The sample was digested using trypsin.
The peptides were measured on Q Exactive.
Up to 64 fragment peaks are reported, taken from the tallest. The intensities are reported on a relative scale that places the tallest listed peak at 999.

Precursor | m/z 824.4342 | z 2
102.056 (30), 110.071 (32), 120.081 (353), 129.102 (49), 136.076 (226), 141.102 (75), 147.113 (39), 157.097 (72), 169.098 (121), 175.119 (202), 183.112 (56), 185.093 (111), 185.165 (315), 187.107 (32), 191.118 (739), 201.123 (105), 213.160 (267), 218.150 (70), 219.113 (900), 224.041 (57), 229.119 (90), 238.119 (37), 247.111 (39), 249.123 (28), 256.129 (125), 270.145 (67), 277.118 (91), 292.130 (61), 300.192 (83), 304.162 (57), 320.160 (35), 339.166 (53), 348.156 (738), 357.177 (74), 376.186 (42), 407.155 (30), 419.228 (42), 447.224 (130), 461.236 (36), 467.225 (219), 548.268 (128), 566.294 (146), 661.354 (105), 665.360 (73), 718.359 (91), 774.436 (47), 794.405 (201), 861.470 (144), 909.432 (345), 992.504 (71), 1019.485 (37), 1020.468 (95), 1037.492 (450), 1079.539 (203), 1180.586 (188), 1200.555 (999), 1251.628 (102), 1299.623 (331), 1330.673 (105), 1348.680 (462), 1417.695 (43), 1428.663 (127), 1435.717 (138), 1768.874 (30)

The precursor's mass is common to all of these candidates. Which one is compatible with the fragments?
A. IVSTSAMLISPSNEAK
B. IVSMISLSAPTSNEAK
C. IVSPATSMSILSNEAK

Final answer: C, IVSPATSMSILSNEAK.

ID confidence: 99%
Peak identities: 102.056 = imm E, 129.102 = y1-H2O, 147.113 = y1, 185.165 = a2, 201.123 = y2-NH3, 213.160 = b2, 218.150 = y2, 238.119 = int. SPA-H2O, 256.129 = int. SPA, 270.145 = int. PAT, 300.192 = b3, 357.177 = int. SPAT, 461.236 = y4, 548.268 = y5, 661.354 = y6, 718.359 = y14^2+, 774.436 = y7, 861.470 = y8, 992.504 = y9, 1079.539 = y10, 1180.586 = y11, 1251.628 = y12, 1330.673 = y13-H2O, 1348.680 = y13, 1417.695 = y14-H2O, 1435.717 = y14